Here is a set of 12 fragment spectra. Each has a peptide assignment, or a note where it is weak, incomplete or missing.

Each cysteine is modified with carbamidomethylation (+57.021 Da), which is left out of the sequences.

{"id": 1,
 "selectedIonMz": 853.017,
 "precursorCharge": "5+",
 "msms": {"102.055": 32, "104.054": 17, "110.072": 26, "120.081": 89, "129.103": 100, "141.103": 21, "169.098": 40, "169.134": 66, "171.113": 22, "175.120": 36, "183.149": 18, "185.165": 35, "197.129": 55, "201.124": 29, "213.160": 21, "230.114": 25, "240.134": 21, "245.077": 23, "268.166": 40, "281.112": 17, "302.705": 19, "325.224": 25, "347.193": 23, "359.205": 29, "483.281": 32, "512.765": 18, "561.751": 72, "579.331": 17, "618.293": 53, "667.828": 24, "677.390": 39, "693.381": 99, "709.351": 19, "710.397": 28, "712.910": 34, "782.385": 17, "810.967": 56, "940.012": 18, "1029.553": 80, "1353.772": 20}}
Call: RRTS(ph)PTIDDIVTQLEDEEEDDTPVAPVKPVFNNVPSR via the M+2 peak [likely] / RRT(ph)SPTIDDIVTQLEDEEEDDTPVAPVKPVFNNVPSR via the M+2 peak [unlikely] / RRTSPT(ph)IDDIVTQLEDEEEDDTPVAPVKPVFNNVPSR via the M+2 peak [unlikely]
Too few site-determining ions to place the modification firmly.
Observed mass: 4260.049 Da (M+2 peak)
Assignments, taking the likeliest candidate: 102.055 (Imm-E); 120.081 (Imm-F); 141.103 (internal AP-CO); 169.098 (internal AP); 169.134 (internal PV-CO); 171.113 (internal VA); 175.120 (y1); 185.165 (internal IV-CO); 197.129 (internal PV); 201.124 (internal VT); 213.160 (internal IV); 230.114 (internal TQ); 245.077 (internal ED); 268.166 (internal PVA); 325.224 (internal PVK); 359.205 (y3); 483.281 (b4-H3PO4); 512.765 (b9-H3PO4²⁺); 561.751 (b9²⁺); 579.331 (y10²⁺); 618.293 (b10²⁺); 667.828 (b11²⁺); 677.390 (y12²⁺); 709.351 (b12-H2O²⁺); 712.910 (y13²⁺); 782.385 (b13²⁺); 810.967 (y15²⁺); 1029.553 (y9); 1353.772 (y12)

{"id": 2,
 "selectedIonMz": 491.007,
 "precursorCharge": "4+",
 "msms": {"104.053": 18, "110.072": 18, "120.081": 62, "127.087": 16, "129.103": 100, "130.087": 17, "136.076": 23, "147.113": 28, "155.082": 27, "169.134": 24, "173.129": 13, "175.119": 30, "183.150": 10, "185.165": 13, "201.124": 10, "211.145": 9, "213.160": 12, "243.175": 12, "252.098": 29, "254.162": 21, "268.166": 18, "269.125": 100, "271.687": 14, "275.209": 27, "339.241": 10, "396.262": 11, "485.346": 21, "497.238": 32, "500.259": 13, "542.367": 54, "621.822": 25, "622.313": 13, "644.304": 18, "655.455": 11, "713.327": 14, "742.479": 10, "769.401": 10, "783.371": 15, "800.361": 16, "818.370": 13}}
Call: none found
Observed mass: 1959.999 Da

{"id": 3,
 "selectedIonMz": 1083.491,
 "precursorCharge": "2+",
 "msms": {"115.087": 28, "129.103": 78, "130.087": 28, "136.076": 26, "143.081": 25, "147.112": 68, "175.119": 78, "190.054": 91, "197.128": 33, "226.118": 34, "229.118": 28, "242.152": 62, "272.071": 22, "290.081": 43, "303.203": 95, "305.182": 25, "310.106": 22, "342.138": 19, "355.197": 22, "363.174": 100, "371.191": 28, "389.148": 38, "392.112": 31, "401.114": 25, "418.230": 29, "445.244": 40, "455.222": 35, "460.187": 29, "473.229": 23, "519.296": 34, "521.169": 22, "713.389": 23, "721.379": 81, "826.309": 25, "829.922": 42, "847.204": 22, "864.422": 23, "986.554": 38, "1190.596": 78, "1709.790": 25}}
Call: AAVECEADEPEKDGFVDGVK via the M+1 peak [probable]
Explained intensity: 43% | Observed mass: 2164.967 Da (M+1 peak)
Assignments: 115.087 (a2); 129.103 (y1-H2O); 130.087 (y1-NH3); 143.081 (b2); 147.112 (y1); 242.152 (b3); 303.203 (y3); 355.197 (internal PEK); 371.191 (b4); 389.148 (internal VEC); 418.230 (y4); 460.187 (internal AVEC); 721.379 (y7); 1190.596 (y11)

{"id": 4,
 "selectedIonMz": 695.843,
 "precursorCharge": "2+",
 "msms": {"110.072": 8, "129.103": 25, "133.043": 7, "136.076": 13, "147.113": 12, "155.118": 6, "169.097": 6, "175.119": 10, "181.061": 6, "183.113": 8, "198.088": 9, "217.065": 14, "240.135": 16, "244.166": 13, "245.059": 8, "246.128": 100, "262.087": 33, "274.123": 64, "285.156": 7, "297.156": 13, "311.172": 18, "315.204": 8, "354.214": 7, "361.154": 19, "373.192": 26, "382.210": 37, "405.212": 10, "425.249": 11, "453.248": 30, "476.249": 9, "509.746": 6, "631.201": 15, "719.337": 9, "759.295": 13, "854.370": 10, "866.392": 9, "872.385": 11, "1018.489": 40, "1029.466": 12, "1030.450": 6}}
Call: CLVPECEDKIK [unlikely]
Observed mass: 1389.671 Da
Assignments: 129.103 (y1-H2O); 133.043 (a1); 147.113 (y1); 246.128 (a2); 274.123 (b2); 373.192 (b3); 509.746 (y8²⁺); 631.201 (internal PECED); 759.295 (internal PECEDK); 1018.489 (y8)

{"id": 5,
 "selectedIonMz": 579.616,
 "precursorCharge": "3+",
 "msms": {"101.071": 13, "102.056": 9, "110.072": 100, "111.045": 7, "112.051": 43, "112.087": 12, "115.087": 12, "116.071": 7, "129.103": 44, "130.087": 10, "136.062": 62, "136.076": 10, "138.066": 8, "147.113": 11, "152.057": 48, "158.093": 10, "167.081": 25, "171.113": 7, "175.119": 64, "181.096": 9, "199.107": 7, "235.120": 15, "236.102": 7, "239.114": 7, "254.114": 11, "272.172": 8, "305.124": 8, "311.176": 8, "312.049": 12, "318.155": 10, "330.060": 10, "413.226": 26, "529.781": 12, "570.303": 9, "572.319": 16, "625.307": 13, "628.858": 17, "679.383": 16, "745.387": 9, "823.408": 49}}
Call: no peptide assigned
Observed mass: 1735.826 Da

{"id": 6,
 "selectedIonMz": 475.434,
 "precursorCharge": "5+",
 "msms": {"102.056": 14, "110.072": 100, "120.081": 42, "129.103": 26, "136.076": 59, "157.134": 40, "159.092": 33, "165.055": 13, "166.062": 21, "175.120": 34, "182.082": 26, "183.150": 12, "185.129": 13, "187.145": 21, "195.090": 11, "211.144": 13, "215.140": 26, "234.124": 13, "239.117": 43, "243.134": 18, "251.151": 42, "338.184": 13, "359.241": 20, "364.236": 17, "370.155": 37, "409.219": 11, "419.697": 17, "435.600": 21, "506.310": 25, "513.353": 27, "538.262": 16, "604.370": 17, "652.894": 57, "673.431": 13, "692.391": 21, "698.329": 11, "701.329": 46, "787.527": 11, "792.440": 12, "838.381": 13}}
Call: THMLDLIHTTEELHYEAYR via the M+1 peak [probable]
Explained intensity: 41% | Observed mass: 2372.134 Da (M+1 peak)
Assignments: 102.056 (Imm-E); 110.072 (Imm-H); 136.076 (Imm-Y); 175.120 (y1); 239.117 (b2); 338.184 (y2); 364.236 (internal LIH); 370.155 (b3); 409.219 (y3); 419.697 (y6²⁺); 538.262 (y4); 701.329 (y5); 838.381 (y6)

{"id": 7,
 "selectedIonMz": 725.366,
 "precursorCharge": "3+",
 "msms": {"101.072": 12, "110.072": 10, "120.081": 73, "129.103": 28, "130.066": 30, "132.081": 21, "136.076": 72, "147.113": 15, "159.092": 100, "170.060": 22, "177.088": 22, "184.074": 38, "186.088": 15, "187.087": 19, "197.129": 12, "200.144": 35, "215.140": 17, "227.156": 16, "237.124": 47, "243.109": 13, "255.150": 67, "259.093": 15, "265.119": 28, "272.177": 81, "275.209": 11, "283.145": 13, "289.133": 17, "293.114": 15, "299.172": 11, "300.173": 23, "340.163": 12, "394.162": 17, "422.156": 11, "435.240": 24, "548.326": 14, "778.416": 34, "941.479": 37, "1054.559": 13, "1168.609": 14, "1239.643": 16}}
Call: WLTYEELANLYSE(me)LCKK [probable]
Explained intensity: 63% | Observed mass: 2173.076 Da
Assignments: 129.103 (y1-H2O); 136.076 (Imm-Y); 147.113 (y1); 159.092 (Imm-W); 186.088 (internal AN); 197.129 (internal LT-H2O); 215.140 (internal LT); 237.124 (internal TY-CO); 259.093 (internal EE); 265.119 (internal TY); 272.177 (a2); 275.209 (y2); 289.133 (internal CK); 293.114 (internal YE); 299.172 (internal LAN); 300.173 (b2); 394.162 (internal TYE); 422.156 (internal YEE); 435.240 (y3); 548.326 (y4); 778.416 (y6); 941.479 (y7); 1054.559 (y8); 1168.609 (y9); 1239.643 (y10)

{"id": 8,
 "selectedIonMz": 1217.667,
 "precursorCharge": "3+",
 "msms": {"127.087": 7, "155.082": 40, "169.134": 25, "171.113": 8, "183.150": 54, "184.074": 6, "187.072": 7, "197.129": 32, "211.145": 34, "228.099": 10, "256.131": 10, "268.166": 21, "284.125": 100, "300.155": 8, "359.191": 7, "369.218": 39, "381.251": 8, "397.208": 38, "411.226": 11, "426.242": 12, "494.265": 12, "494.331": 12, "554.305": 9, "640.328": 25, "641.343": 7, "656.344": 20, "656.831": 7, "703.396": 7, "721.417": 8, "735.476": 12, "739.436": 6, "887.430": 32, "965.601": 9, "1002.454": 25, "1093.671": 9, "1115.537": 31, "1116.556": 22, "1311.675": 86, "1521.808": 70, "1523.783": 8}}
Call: STGLPLGLLLQPLAETQPGELPIPVLDFGEQGPPR via the M+1 peak [probable]
Explained intensity: 90% | Observed mass: 3649.979 Da (M+1 peak)
Assignments: 127.087 (internal PG-CO); 155.082 (internal PG); 169.134 (internal PV-CO); 171.113 (internal GL); 183.150 (internal LP-CO); 187.072 (internal GE); 197.129 (internal PV); 211.145 (internal LP); 228.099 (b3-H2O); 268.166 (internal GLP); 284.125 (internal PGE); 300.155 (internal GEL); 359.191 (b4); 369.218 (y3); 381.251 (internal GLPL); 397.208 (internal PGEL); 411.226 (internal PLAE); 426.242 (y4); 494.331 (internal PLGLL); 554.305 (y5); 640.328 (internal PLAETQ); 656.344 (y12²⁺); 721.417 (b8-H2O); 739.436 (b8); 887.430 (y8); 965.601 (b10); 1002.454 (y9); 1093.671 (b11); 1115.537 (y10); 1311.675 (y12); 1521.808 (y14)

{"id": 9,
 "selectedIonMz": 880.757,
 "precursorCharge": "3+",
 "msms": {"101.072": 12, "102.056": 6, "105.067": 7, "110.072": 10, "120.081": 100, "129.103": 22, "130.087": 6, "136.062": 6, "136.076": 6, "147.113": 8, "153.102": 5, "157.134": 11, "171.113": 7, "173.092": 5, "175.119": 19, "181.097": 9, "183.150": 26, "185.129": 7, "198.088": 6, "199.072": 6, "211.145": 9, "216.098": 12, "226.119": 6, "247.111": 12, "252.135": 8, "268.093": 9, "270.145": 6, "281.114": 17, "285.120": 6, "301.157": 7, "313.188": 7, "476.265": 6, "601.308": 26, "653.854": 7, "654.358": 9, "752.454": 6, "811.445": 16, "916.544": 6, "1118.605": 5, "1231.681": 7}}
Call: SQS(ph)QQGENQELVLSDHYISLKR via the M+1 peak [likely] / S(ph)QSQQGENQELVLSDHYISLKR via the M+1 peak [unlikely]
Too few site-determining ions to place the modification firmly.
Observed mass: 2639.249 Da (M+1 peak)
Assignments, taking the likeliest candidate: 101.072 (Imm-Q); 102.056 (Imm-E); 110.072 (Imm-H); 136.076 (Imm-Y); 175.119 (y1); 198.088 (b2-H2O); 199.072 (b2-NH3); 216.098 (b2); 285.120 (b3-H3PO4); 916.544 (y7); 1118.605 (y9); 1231.681 (y10)

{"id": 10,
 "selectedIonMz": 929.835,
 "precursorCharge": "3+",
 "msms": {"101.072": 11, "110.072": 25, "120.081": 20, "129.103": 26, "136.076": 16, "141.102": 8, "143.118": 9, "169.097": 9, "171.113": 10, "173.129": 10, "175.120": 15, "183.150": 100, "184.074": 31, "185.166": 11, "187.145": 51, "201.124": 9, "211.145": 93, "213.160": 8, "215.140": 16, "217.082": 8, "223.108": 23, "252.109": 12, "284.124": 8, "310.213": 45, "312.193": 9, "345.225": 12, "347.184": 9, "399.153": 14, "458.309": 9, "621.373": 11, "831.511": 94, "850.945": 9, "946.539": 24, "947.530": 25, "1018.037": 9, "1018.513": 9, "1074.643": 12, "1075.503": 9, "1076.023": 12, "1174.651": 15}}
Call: TLPIVLDCGTAN(deam)ETNLKDPLYLGLR [possible] / TLPIVLDCGTANETN(deam)LKDPLYLGLR [unlikely] / TLPIVLDCGTANETNLKDPLYLGLR via the M+1 peak [unlikely]
The extra dalton could be deamidation or an isotope peak.
Observed mass: 2786.483 Da
Assignments, taking the likeliest candidate: 136.076 (Imm-Y); 175.120 (y1); 187.145 (a2); 215.140 (b2); 310.213 (internal PIV); 312.193 (b3); 345.225 (y3); 458.309 (y4); 621.373 (y5); 831.511 (y7); 850.945 (y15-NH3²⁺); 946.539 (y8); 1018.513 (y18²⁺); 1074.643 (y9); 1076.023 (y19²⁺)

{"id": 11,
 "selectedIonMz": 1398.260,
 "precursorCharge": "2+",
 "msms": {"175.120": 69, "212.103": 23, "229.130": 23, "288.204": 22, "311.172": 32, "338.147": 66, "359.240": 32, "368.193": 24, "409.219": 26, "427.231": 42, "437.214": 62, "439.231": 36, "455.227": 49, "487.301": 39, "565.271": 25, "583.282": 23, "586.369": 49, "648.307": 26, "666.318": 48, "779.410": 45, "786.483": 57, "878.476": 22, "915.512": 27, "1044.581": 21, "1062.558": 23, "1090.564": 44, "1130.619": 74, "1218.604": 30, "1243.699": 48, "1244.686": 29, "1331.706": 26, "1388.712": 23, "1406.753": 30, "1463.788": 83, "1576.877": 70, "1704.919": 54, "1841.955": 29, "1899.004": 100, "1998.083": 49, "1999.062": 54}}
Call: SGPGGVQTIVGHQLGYISQETVVQALR via the M+1 peak [confident]
Explained intensity: 86% | Observed mass: 2794.505 Da (M+1 peak)
Assignments: 175.120 (y1); 212.103 (internal GPG); 288.204 (y2); 311.172 (internal PGGV); 338.147 (b5-H2O); 359.240 (y3); 427.231 (a6); 437.214 (b6-H2O); 439.231 (internal PGGVQ); 455.227 (b6); 487.301 (y4); 565.271 (b7-H2O); 583.282 (b7); 586.369 (y5); 666.318 (b8-H2O); 779.410 (b9-H2O); 786.483 (y7); 878.476 (b10-H2O); 915.512 (y8); 1090.564 (b12); 1130.619 (y10); 1218.604 (b13); 1243.699 (y11); 1331.706 (b14); 1388.712 (b15); 1406.753 (y12); 1463.788 (y13); 1576.877 (y14); 1704.919 (y15); 1841.955 (y16); 1899.004 (y17); 1998.083 (y18)

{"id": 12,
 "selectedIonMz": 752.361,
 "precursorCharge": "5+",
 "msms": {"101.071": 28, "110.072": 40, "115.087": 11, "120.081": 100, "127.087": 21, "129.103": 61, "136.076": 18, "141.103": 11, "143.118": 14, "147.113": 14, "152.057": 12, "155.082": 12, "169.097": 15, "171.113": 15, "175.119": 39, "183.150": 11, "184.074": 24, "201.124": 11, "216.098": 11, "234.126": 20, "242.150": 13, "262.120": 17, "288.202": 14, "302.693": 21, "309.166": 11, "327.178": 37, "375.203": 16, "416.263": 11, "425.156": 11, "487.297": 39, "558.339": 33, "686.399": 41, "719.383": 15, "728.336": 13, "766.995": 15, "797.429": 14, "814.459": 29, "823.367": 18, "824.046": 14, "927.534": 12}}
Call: RST(ph)PDDSRPQSHASQHSQSQLGFSQLQQAAQLR via the M+1 peak [possible] / RS(ph)TPDDSRPQSHASQHSQSQLGFSQLQQAAQLR via the M+1 peak [unlikely]
Too few site-determining ions to place the modification firmly.
Observed mass: 3756.769 Da (M+1 peak)
Assignments, taking the likeliest candidate: 101.071 (Imm-Q); 110.072 (Imm-H); 120.081 (Imm-F); 143.118 (internal LG-CO); 171.113 (internal LG); 175.119 (y1); 216.098 (internal QS); 242.150 (internal QL); 288.202 (y2); 327.178 (b3-H3PO4); 416.263 (y3); 425.156 (b3); 487.297 (y4); 558.339 (y5); 686.399 (y6); 797.429 (y7-NH3); 814.459 (y7); 823.367 (b22³⁺); 927.534 (y8)

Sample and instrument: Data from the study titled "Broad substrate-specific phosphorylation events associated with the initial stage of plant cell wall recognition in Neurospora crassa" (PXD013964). Species of origin: Neurospora crassa. Proteins were proteolysed with trypsin. Analysis was carried out on Q Exactive.